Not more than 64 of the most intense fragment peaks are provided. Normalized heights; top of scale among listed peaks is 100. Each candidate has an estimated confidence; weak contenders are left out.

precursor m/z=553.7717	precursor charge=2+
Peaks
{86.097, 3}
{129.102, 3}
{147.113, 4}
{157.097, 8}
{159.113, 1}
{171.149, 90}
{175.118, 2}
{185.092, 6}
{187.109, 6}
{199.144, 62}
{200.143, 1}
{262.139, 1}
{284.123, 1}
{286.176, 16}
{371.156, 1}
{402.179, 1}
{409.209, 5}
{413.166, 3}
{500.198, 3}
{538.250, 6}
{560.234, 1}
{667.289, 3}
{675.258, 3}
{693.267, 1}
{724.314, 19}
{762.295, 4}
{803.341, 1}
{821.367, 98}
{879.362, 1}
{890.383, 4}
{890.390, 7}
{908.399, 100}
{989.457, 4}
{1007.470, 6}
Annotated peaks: 147.11 = y1, 262.14 = y2, 409.21 = y3, 538.25 = y4, 667.29 = y5, 724.31 = y6, 821.37 = y7, 908.40 = y8, 1007.47 = y9, 199.14 = b2, 286.18 = b3, 129.10 = y1-18, 402.18 = y7-18^2+, 890.39 = y8-18, 989.46 = y9-18, 171.15 = a2, 157.10 = int. SP-28, 159.11 = int. VS-28, 185.09 = int. SP, 187.11 = int. VS, 284.12 = int. PGE, 371.16 = int. SPGE, 413.17 = int. PGEE, 560.23 = int. PGEEF, 675.26 = int. PGEEFD
Top candidate: VVSPGEEFDK, probability 99%
Modifications: none
Molecular formula: C49H75N11O18
Calculated monoisotopic mass: 1105.5292 Da
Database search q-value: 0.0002
Neutral mass: 1105.529 Da

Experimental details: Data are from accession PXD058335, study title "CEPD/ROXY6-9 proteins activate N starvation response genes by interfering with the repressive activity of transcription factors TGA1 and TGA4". Origin (species): Arabidopsis thaliana. Enzymatic digestion was performed using trypsin. Recorded on Q Exactive HF. The software merged each recognised isotope cluster into one peak at charge 1.